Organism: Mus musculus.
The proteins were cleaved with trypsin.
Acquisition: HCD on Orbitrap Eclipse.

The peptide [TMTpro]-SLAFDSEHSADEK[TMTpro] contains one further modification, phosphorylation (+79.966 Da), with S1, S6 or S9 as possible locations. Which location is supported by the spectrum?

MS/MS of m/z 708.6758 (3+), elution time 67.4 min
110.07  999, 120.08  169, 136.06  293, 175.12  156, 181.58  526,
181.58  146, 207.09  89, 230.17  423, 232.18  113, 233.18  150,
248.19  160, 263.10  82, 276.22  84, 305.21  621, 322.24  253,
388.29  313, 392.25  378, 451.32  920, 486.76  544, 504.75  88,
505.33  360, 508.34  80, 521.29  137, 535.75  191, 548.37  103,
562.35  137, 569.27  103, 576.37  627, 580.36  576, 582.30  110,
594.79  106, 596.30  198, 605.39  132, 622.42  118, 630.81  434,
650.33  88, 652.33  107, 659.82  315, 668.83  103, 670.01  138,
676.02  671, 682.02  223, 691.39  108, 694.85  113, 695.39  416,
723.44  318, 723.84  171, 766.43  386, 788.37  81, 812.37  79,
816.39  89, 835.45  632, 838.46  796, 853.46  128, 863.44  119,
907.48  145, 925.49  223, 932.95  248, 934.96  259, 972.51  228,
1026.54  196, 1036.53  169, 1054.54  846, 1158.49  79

Take b8(2+) at 596.30, b6 at 925.49 and b7 at 1054.54: this evidence fits S9 and not S6. Compatible with b3 at 576.37, b5 at 838.46 and b7 at 1054.54: S9. Not compatible: S1. [TMTpro]-SLAFDSEHS[Phospho]ADEK[TMTpro], with S9 as the site.

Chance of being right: 0.99
Peak assignments:
y1	451.32
y2	580.36
y3	695.39
y4	766.43
y6(2+)	535.75
b1	392.25
b2	505.33
b3	576.37
b4	723.44
b5	838.46
b6	925.49
b7	1054.54
b8(2+)	596.30
y2-18	562.35
y5-98	835.45
y6-98	972.51
y6-98(2+)	486.76
y8-98(2+)	594.79
b6-18	907.48
b7-18	1036.53
b9-98(2+)	630.81
b11-98(2+)	723.84
b12-98(2+)	788.37
a3	548.37
a7	1026.54
precursor-98(3+)	676.02
FD internal	263.10
H immonium	110.07
F immonium	120.08
whole tag	305.21